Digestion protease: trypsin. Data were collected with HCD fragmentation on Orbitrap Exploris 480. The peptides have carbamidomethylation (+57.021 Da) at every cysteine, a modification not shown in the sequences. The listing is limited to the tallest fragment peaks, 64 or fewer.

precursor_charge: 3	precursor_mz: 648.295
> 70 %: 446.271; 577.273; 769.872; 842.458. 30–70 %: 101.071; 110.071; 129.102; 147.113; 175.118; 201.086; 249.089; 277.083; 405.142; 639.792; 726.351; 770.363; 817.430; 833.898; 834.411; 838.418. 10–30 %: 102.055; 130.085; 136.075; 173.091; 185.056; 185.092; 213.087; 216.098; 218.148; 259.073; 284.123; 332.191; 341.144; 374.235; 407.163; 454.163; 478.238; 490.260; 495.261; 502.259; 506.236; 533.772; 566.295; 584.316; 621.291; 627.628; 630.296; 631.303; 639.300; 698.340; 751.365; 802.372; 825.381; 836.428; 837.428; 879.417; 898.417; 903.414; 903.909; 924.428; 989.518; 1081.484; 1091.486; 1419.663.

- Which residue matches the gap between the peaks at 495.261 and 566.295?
  The residue matching the gap of 71.034 is alanine (A), residue mass 71.037.

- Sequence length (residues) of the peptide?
  Number of residues: 18.

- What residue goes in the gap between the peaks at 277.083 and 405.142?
  Gap of 128.059 observed, consistent with residue mass 128.059 for glutamine (Q).

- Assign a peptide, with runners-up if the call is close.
  - M[+15.9949]EQSGFRPDQGQAYGGAK: 99%

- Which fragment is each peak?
  m/z 769.872: y15(2+)
m/z 129.102: y1-H2O
m/z 249.089: a2
m/z 833.898: y16(2+)
m/z 147.113: y1
m/z 405.142: b3
m/z 726.351: y14(2+)
m/z 101.071: imm. Q
m/z 277.083: b2
m/z 825.381: y16-NH3(2+)
m/z 130.085: y1-NH3
m/z 898.417: y17(2+)
m/z 495.261: y5
m/z 332.191: y4
m/z 751.365: y8
m/z 259.073: b2-H2O
m/z 136.075: imm. Y
m/z 879.417: y9
m/z 566.295: y6
m/z 341.144: b3-CH4SO
m/z 213.087: b2-CH4SO
m/z 102.055: imm. E
m/z 218.148: y2

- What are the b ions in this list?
  b2 and b3.

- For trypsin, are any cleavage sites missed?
  No site was missed.

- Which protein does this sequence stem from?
  Activator of Hsp90 ATPase homologue 1/2-like C-terminal domain-containing protein (RL2765, Q1MFM0, Rhizobium johnstonii), residues 101 to 118.